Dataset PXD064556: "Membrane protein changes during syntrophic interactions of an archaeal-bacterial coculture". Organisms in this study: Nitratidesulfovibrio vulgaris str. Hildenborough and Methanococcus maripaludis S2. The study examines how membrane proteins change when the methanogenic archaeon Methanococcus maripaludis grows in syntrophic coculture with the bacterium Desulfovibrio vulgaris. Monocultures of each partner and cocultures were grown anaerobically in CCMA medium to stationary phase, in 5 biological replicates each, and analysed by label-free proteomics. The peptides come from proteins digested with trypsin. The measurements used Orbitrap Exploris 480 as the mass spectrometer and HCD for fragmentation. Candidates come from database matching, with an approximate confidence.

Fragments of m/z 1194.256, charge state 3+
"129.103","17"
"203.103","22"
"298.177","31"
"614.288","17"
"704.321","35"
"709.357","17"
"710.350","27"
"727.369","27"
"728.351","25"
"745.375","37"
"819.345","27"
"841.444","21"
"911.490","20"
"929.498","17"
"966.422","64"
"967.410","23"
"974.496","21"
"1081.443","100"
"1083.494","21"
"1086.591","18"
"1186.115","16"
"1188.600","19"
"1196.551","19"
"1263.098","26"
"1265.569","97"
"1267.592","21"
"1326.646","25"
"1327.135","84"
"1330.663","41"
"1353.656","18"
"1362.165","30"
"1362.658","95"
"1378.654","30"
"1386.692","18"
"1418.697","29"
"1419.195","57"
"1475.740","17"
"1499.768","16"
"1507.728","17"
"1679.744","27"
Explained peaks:
b2	203.103
b3-H2O	298.177
b6-H2O	614.288
y6	704.321
b7-H2O	727.369
b7-NH3	728.351
b7	745.375
y7	819.345
b8-NH3	841.444
b9-H2O	911.490
b9	929.498
y8	966.422
y9	1081.443
y11	1265.569
y25 2+	1326.646
y26 2+	1362.165
y12	1378.654
y27-CH4SO 2+	1386.692
y27 2+	1418.697
y27 2+ 13C	1419.195
Top candidate: TTLSDNLLAGAGM[Oxidation]ISKELAGDQLALDFDEEEAAR [90%]
Mods: oxidation on M13; Calculated monoisotopic mass: 3579.7250 Da; Share of listed intensity explained: 57%; Backbone bonds with an ion: 10 of 33; From protein: Elongation factor 2 (fusA, Q6LXI2); Location: 35-68; Precursor neutral mass: 3579.746 Da